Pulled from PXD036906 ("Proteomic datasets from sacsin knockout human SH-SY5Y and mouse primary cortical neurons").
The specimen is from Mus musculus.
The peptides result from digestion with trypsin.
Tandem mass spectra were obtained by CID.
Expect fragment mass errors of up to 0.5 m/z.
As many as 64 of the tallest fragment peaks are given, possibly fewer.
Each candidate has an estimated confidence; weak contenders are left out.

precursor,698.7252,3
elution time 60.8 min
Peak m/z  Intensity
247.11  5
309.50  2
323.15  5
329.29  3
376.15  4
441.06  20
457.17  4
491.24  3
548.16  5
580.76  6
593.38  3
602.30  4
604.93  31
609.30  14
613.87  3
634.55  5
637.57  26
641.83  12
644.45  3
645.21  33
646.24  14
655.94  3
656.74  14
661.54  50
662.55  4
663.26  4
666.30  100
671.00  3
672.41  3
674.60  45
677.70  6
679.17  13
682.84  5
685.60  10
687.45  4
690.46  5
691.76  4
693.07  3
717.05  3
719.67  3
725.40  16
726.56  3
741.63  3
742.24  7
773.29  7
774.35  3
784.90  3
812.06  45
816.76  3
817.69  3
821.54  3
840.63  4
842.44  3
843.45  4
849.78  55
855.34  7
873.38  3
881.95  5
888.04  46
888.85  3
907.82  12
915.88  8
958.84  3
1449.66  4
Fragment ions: 376.15 y1 +K[TMT6plex]; 645.21 y4 +PGD; 323.15 y4^2; 773.29 y5 +Q; 329.29 b1 +[TMT6plex]-V; 457.17 b2 +Q; 604.93 b10^2; 661.54 b11^2 +L; 1449.66 b12 +Q; 725.40 b12^2; 646.24 y4 13C; 774.35 y5 13C
Possible identities:
#1 [TMT6plex]-VQPDGPASNLLQPGDK[TMT6plex] - good
Modifications: a TMT 6/10/11-plex tag on the N-terminus and a TMT 6/10/11-plex tag on K16
Error: +0.7 ppm
Matched intensity: 24%
Bonds covered: 6 of 15
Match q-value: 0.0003
Protein's organism: Mus musculus
Precursor neutral mass: 2093.154 Da
Residues whose order the peaks leave open: P3-L10, P13-D15